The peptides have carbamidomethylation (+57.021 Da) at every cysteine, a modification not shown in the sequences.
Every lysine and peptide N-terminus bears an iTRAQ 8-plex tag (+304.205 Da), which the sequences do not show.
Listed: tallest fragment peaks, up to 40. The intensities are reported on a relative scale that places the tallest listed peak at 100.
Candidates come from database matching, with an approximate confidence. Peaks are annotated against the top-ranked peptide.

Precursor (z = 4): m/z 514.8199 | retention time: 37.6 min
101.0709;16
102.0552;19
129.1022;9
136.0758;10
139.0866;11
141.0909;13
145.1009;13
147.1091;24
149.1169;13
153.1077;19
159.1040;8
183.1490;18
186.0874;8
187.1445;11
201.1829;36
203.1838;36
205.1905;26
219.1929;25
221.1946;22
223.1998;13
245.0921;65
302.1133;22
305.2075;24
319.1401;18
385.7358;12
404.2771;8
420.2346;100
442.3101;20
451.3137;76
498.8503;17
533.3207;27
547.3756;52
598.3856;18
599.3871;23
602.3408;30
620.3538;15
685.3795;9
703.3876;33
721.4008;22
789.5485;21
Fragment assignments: b1 420.2346, y1 451.3137, y4++ 547.3756, b4-H2O 703.3876, b3-H2O 602.3408, b2 533.3207, cleaved tag 305.2075, b4 721.4008, y2++ 442.3101, immonium E 102.0552, y3++ 498.8503, b3 620.3538
Match: DLSTIEPLKK - 65%; alternatively DISTLEPLKK - 35%
Mass alone cannot separate the I and L versions.

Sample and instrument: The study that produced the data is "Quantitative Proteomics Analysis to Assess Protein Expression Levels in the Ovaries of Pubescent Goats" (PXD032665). The sample comes from Capra hircus. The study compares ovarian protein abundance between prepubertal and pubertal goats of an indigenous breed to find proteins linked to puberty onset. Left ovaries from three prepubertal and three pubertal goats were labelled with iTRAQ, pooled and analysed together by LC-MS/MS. Cleavage enzyme: trypsin. Instrument used: Q Exactive HF.